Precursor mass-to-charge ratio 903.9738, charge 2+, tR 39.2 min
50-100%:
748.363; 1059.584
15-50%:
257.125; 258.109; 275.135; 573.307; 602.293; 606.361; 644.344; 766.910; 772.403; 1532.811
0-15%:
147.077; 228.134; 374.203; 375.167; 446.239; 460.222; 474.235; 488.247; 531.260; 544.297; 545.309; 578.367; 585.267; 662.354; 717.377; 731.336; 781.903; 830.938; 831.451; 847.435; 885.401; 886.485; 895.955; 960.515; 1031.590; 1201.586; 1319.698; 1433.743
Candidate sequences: {"LLEHLPQEVPYNVQQ": "99%"}
Elemental formula: C82H127N21O25
Calculated mass: 1805.9312 Da
Cleavages seen: 7 of 14
Observed mass: 1805.933 Da
Order not shown by the fragments: L1-L5, P6-E8, P10-Y11
Fragment ions:
147.077,y1
275.135,y2
374.203,y3
488.247,y4
748.363,y6
847.435,y7
1201.586,y10
606.361,b5
960.515,b8
1059.584,b9
1319.698,b11
1433.743,b12
717.377,b12^2
1532.811,b13
766.910,b13^2
830.938,b14^2
257.125,y2-18
258.109,y2-17
731.336,y6-17
578.367,a5
1031.590,a9
228.134,int. VQ
375.167,int. PYN
474.235,int. VPYN
602.293,int. PYNVQ

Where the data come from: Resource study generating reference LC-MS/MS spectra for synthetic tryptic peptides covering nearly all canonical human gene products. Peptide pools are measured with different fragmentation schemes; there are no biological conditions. The method of fragmentation was HCD. No biological sample was used; the peptides were synthesised.